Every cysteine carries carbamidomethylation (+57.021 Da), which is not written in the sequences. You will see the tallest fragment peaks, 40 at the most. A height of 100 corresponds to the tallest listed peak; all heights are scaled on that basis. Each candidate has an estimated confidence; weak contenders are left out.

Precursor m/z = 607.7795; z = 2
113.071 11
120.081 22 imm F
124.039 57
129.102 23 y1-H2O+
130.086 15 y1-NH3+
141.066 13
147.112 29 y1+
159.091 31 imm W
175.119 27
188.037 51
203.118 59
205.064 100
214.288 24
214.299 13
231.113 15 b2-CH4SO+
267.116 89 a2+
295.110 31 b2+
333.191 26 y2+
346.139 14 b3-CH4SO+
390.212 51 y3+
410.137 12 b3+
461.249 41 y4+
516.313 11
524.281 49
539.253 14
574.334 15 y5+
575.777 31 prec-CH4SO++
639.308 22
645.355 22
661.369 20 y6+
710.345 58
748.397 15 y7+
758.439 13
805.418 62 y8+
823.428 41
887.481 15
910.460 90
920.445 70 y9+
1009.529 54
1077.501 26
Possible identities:
#1 M[Oxidation]FDGSSIAGWK: 0.99
Modified residues: oxidation on M1
Elemental formula: C54H79N13O17S
Precursor error: +0.6 ppm
Share of listed intensity explained: 44%
Bond coverage: 9 of 10

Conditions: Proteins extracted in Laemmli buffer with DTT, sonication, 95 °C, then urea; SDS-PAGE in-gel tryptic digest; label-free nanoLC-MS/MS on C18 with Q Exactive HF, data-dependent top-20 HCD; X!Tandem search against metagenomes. The sample: organism: microbial mat metagenome (Epsilon- and Gammaproteobacteria); material: filamentous microbial biofilm; setting: shallow-water marine gas vent, about 3 m depth; extract: total protein, Laemmli buffer and urea, in-gel trypsin digest; method: label-free nanoLC-MS/MS, C18, Q Exactive HF, data-dependent acquisition. Protease: trypsin.